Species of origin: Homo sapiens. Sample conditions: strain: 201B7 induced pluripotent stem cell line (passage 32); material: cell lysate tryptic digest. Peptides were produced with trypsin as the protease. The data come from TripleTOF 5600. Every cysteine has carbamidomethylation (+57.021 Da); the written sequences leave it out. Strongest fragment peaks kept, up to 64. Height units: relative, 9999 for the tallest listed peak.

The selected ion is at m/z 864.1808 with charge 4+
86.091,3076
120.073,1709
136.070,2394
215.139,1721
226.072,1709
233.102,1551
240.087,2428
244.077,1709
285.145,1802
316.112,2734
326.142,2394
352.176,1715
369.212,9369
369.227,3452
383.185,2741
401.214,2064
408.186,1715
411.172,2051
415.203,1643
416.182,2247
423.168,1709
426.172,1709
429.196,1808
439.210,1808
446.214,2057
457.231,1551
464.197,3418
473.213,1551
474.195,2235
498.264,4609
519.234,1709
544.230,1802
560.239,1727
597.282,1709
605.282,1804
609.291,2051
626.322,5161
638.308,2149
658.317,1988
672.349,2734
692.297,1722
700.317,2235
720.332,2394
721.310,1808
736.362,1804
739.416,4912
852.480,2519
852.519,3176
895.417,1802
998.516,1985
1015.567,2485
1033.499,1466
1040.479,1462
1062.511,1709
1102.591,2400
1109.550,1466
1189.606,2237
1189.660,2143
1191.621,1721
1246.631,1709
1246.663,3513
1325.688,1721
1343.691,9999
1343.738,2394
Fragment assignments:
369.23 → y3
498.26 → y4
626.32 → y5
739.42 → y6
852.48 → y7
1015.57 → y8
1102.59 → y9
1189.61 → y10
1246.63 → y11
1343.69 → y12
672.35 → y12 2+
316.11 → b3
429.20 → b4
658.32 → b6
609.29 → y5-NH3
998.52 → y8-NH3
1325.69 → y12-H2O
Best candidate: EDAITQQNTIQNEAVNLLDPGSSYLLQEPPR
Match probability: 0.90
Calculated monoisotopic mass: 3452.7060 Da
Precursor error: -3.4 ppm
Explained intensity: 35%
Protein: PRKC apoptosis WT1 regulator protein (PAWR, Q96IZ0)
Organism: Homo sapiens
Precursor neutral mass: 3452.694 Da